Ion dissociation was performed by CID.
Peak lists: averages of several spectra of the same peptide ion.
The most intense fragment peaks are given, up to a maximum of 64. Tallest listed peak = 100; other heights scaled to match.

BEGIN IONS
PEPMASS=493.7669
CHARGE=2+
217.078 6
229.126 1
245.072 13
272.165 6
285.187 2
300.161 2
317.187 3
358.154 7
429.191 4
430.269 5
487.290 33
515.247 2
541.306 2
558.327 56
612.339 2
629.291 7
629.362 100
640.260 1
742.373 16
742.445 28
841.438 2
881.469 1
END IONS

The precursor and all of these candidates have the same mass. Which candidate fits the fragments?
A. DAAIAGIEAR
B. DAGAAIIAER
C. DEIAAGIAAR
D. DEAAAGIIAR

Select C (DEIAAGIAAR). Counting the matched b and y ions gives 1 for A, 1 for B, 9 for C and 2 for D.

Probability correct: 0.99
Fragment ions:
217.078,a2
229.126,y2-NH3
245.072,b2
300.161,y3-NH3
317.187,y3
358.154,b3
429.191,b4
430.269,y4
487.290,y5
541.306,y6-NH3
558.327,y6
612.339,y7-NH3
629.362,y7
742.445,y8